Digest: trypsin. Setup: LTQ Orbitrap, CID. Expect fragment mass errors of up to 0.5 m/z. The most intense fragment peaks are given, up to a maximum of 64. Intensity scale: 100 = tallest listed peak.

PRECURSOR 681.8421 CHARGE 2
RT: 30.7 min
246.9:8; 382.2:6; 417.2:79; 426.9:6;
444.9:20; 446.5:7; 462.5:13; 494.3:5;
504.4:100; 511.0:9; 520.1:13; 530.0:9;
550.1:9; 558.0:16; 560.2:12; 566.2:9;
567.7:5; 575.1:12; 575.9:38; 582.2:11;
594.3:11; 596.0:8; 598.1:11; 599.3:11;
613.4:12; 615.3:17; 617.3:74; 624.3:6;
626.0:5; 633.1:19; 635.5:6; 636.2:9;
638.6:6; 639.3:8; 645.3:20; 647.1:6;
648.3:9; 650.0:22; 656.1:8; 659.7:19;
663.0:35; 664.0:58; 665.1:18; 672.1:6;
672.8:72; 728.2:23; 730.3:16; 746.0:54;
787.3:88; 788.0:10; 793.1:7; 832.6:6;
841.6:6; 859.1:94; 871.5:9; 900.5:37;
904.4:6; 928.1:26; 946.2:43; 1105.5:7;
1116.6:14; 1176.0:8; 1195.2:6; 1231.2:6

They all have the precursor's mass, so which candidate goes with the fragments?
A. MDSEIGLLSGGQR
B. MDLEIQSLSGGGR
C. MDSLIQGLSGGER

Candidate A. In terms of matched b and y ions, the counts are 14 for A, 5 for B and 4 for C.

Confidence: 99%
Ions assigned: 504.4 [y5]; 787.3 [y8]; 417.2 [y4]; 617.3 [y6]; 672.8 [precursor-H2O²⁺]; 946.2 [b9]; 575.9 [b5]; 900.5 [y9]; 728.2 [b7-H2O]; 444.9 [b4-H2O]; 633.1 [b6]; 730.3 [y7]; 558.0 [b5-H2O]; 1116.6 [y11]; 599.3 [y6-H2O]; 246.9 [b2]